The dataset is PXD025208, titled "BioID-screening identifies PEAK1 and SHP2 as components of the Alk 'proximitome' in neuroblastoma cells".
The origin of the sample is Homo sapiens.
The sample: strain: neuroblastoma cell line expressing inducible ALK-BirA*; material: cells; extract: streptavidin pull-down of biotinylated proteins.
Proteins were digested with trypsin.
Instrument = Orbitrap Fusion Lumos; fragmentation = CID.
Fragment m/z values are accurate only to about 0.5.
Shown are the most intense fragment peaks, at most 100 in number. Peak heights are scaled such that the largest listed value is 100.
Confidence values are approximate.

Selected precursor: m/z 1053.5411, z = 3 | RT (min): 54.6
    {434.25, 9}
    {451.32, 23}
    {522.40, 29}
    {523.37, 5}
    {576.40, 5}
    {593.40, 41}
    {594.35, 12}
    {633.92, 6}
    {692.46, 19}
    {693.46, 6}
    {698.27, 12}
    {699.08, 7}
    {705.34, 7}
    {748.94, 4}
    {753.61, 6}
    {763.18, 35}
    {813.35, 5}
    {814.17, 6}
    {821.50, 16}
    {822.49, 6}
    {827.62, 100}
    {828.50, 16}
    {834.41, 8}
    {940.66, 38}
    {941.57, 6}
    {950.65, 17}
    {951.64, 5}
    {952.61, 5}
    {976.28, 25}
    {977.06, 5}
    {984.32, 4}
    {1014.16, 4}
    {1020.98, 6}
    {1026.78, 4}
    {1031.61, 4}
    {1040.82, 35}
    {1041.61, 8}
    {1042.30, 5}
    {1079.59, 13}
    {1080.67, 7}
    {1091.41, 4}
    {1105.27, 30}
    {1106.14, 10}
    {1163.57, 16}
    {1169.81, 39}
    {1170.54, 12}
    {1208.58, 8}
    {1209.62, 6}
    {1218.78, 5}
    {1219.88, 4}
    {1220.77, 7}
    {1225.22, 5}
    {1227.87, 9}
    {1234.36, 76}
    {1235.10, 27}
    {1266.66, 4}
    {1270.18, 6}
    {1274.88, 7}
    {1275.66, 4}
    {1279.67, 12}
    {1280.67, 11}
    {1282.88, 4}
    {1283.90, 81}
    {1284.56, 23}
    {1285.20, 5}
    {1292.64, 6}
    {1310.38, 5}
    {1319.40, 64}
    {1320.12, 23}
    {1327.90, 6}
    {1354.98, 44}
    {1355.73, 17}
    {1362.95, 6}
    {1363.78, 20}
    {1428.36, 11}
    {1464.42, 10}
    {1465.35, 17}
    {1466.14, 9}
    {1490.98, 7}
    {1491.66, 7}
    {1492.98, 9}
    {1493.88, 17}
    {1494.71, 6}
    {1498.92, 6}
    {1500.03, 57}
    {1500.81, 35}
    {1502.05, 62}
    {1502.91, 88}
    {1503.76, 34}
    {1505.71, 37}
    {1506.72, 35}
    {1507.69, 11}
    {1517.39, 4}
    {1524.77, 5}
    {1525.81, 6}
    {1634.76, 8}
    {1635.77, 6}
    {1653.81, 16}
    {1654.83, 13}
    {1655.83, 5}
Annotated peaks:
* 451.32 = y1+
* 522.40 = y2+
* 593.40 = y3+
* 692.46 = y4+
* 821.50 = y5+
* 950.65 = y6+
* 1079.59 = y7+
* 1208.58 = y8+
* 1279.67 = y9+
* 1505.71 = y11+
* 753.61 = y11++
* 1634.76 = y12+
* 1163.57 = y15++
* 1227.87 = y16++
* 1327.90 = y18++
* 434.25 = b1+
* 705.34 = b4+
* 834.41 = b5+
* 1266.66 = b6+
* 633.92 = b6++
* 698.27 = b7++
* 1524.77 = b8+
* 763.18 = b8++
* 1653.81 = b9+
* 827.62 = b9++
* 940.66 = b11++
* 976.28 = b12++
* 1040.82 = b13++
* 1105.27 = b14++
* 1169.81 = b15++
* 1234.36 = b16++
* 1283.90 = b17++
* 1319.40 = b18++
* 1354.98 = b19++
* 523.37 = y2+ iso1
* 594.35 = y3+ iso1
* 693.46 = y4+ iso1
* 822.49 = y5+ iso1
* 951.64 = y6+ iso1
* 1080.67 = y7+ iso1
* 1209.62 = y8+ iso1
* 1280.67 = y9+ iso1
* 1506.72 = y11+ iso1
* 1525.81 = b8+ iso1
* 1654.83 = b9+ iso1
Candidates:
  [+304.2071]-EAAEEK[+304.2071]EEEPEAEEEEVAAK[+304.2071]	near certain
Modified residues: a TMTpro tag on the N-terminus, a TMTpro tag on K6 and a TMTpro tag on K20
Calculated monoisotopic mass: 3157.5972 Da
Precursor error: +1.4 ppm
Matched intensity: 59%
Cleavages seen: 17 of 19
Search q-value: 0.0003
Protein match: Neurofilament medium polypeptide (NEFM, P07197)
Protein's organism: Homo sapiens
Residues the ladder does not order: A3-E4, P10-E11